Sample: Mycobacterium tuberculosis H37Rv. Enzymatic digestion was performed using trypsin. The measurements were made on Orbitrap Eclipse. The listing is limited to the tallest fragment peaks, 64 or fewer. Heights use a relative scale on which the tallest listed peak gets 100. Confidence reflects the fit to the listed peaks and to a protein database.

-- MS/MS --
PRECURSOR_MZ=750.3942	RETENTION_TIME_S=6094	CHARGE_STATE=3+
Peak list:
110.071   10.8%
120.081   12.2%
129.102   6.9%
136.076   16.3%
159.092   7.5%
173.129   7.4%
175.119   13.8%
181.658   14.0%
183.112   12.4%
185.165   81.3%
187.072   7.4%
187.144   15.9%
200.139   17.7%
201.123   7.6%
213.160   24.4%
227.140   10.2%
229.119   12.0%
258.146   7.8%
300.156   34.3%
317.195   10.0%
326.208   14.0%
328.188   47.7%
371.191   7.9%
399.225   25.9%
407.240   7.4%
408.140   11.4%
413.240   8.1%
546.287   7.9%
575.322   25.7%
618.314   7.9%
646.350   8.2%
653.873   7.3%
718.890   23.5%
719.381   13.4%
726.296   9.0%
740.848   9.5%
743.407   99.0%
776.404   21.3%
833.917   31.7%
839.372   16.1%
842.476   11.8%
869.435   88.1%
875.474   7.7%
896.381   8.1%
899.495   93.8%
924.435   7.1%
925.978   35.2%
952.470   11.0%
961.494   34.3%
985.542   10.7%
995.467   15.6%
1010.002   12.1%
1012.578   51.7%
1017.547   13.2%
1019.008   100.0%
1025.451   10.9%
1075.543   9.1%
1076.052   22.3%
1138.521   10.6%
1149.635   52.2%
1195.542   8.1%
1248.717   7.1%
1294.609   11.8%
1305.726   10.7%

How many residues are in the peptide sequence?
It contains 22 residues.

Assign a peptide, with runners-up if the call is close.
* VLDALADDMGVHLGVPTVEAAR | 99%

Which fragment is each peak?
y20++	1019.008
y7	743.407
y9	899.495
y17++	869.435
a2	185.165
y11	1149.635
y10	1012.578
b3	328.188
y18++	925.978
internal-LDA	300.156
y19++	961.494
y16++	833.917
b4	399.225
y11++	575.322
b2	213.160
y14++	718.890
y21++ M+1	1076.052
y15++	776.404
y1	175.119
internal-TV-H2O	183.112
y20-H2O++	1010.002
internal-LD	229.119
y8	842.476
H immonium	110.071
y13	1305.726
y3	317.195
y21++	1075.543
y6	646.350
internal-LDAL	413.240
internal-DALA	371.191
internal-TV	201.123
internal-DA	187.072
internal-GVHL	407.240
internal-TV-CO	173.129
y12	1248.717

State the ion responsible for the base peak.
mz=1019.008; ion=y20++; description=the last 20 residues (DALADDMGVHLGVPTVEAAR), charge 2+

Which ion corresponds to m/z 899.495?
At m/z 899.495 the ion is y9, which denotes the last 9 residues (GVPTVEAAR), charge 1+.

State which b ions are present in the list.
b2, b3 and b4.

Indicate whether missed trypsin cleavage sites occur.
It has none.